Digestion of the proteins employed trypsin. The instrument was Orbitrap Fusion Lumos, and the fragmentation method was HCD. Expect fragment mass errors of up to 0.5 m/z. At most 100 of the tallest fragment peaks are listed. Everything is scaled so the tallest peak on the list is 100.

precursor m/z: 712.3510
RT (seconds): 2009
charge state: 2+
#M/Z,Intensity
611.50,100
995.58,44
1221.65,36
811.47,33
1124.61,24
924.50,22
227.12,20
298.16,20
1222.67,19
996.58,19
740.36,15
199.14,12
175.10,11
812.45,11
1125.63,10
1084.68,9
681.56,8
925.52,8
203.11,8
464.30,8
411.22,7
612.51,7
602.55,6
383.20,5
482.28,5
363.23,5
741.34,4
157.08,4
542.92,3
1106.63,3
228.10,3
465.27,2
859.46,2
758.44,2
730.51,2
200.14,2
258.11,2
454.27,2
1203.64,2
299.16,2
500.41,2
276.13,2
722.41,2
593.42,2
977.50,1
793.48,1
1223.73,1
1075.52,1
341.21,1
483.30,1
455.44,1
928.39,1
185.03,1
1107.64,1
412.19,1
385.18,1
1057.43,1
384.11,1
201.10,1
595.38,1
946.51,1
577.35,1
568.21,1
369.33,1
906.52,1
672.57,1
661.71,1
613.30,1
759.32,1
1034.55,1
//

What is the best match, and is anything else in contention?
TTPEALAEFTSEK
Probability correct: 99%

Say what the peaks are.
611.50 y5 or y11^2+, 995.58 y9, 1221.65 y11, 811.47 y7, 1124.61 y10, 924.50 y8, 1222.67 y11 iso1, 996.58 y9 iso1, 740.36 y6, 175.10 a2, 812.45 y7 iso1, 1125.63 y10 iso1, 925.52 y8 iso1, 203.11 b2, 464.30 y4, 411.22 b4-18, 602.55 y11-18^2+, 482.28 b5-18, 363.23 y3, 741.34 y6 iso1, 1106.63 y10-18, 465.27 y4 iso1, 483.30 b5-18 iso1, 412.19 b4-18 iso1

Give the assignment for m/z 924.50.
mz=924.50; ion=y8; description=the last 8 residues (LAEFTSEK), charge 1+

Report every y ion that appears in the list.
y3, y4, y6, y7, y8, y9, y10 and y11.

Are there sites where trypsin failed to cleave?
There are none.